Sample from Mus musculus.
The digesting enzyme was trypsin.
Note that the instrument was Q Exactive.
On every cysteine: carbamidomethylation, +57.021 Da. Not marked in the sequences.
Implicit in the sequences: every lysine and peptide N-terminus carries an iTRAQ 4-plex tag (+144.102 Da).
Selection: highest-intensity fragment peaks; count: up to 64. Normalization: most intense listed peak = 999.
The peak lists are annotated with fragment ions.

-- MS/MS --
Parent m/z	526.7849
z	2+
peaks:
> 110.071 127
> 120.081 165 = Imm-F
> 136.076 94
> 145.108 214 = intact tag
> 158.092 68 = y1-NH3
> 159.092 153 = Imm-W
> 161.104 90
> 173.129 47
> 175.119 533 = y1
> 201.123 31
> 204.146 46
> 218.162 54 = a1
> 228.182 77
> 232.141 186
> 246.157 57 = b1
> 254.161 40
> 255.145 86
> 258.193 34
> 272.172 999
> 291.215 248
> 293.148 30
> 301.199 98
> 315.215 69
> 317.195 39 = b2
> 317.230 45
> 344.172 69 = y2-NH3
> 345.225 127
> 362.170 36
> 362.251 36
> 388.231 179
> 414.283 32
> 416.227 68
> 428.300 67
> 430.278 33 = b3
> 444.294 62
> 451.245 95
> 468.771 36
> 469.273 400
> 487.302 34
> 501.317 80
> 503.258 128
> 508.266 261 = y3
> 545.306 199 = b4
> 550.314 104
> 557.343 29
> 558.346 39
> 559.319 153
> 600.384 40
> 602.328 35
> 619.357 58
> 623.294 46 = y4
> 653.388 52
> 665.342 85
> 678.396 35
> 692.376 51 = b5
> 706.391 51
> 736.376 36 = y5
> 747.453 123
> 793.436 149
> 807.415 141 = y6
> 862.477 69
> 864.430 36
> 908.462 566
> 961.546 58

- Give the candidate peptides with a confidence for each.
  TALDFWR
Estimated confidence: 99%

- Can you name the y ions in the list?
  y1, y3, y4, y5 and y6.